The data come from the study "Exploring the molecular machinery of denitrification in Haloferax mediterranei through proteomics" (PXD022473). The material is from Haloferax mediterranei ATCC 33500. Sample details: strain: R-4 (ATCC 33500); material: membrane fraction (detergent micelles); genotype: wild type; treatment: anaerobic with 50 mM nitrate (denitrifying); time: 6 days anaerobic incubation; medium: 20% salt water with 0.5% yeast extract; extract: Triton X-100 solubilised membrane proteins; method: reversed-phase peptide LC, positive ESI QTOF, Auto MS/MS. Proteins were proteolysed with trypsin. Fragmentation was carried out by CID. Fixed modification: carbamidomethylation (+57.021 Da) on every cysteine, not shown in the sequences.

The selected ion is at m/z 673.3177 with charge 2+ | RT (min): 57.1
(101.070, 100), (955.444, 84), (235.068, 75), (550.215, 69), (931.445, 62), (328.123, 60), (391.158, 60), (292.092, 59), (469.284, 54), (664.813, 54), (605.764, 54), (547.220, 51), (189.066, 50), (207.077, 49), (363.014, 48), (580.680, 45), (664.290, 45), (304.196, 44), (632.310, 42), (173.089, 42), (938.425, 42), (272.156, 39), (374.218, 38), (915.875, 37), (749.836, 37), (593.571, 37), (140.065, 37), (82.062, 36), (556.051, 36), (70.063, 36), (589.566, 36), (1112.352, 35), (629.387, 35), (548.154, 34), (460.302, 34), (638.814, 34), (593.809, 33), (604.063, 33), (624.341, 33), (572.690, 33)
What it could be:
#1 M(+15.99)SGVFQTFEGAR: possible
Measured neutral mass: 1344.621 Da
Peak labels: 101.070 [Imm-Q]; 207.077 [a2]; 292.092 [b3]; 391.158 [b4]; 664.813 [prec-NH3^2]; 938.425 [y8-NH3]